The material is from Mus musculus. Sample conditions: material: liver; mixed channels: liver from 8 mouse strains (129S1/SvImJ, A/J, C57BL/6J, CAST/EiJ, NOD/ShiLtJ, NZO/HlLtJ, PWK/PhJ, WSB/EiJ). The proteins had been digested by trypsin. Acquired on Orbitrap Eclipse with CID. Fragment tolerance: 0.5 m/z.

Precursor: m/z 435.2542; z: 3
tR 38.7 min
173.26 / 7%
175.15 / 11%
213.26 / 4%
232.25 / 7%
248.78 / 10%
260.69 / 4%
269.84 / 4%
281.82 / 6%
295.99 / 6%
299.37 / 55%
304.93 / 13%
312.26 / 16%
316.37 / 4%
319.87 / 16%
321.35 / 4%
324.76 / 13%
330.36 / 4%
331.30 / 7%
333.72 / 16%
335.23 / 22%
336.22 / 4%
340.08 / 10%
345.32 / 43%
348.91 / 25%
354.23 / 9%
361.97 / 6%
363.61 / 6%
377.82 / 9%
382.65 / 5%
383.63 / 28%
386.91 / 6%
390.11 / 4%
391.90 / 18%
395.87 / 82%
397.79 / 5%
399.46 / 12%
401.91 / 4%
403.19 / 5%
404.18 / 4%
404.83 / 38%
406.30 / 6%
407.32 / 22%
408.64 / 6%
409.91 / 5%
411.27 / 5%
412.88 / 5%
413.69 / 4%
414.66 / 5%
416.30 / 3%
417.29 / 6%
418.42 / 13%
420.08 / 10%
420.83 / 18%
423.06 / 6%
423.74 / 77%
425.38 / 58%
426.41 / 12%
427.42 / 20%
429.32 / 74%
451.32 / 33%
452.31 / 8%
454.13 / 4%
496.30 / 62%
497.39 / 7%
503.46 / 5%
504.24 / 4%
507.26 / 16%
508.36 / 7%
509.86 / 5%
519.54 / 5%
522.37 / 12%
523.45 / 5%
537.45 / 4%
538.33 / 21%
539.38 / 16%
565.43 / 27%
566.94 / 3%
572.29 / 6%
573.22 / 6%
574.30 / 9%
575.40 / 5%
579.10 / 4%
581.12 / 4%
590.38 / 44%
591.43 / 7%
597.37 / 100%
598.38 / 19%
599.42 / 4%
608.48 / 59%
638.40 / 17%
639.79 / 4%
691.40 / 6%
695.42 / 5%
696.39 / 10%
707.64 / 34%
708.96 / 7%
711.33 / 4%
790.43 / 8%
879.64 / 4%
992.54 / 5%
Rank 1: (tmtpro)-MATVTALHR 99%
Modifications: a TMTpro tag on the N-terminus
Formula: C50[13C]7H99N15[15N]2O15S
Explained intensity: 58%
Bond coverage: 7 of 8
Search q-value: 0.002
From protein: Fructose-bisphosphate aldolase B (Aldob, Q91Y97)
Residues: 251-259
Protein's organism: Mus musculus
Cleavage: one end was not made by the enzyme
Order not fixed by the main ion series: M1-A2
Assigned peaks: y1 = 175.15, y2 = 312.26, y3 = 425.38, y4 = 496.30, y4++ = 248.78, y5 = 597.37, y5++ = 299.37, y6 = 696.39, y6++ = 348.91, y7++ = 399.46, b2 = 507.26, b3 = 608.48, b3++ = 304.93, b4 = 707.64, b4++ = 354.23, b5++ = 404.83, b6 = 879.64, b7 = 992.54, b8++ = 565.43, y3-H2O = 407.32, b3-H2O = 590.38, b4-H2O++ = 345.32, b5-H2O++ = 395.87, p-H2O+++ = 429.32, y3 isotope = 426.41, y4 isotope = 497.39, b2 isotope = 508.36, b3-H2O isotope = 591.43, y5 isotope = 598.38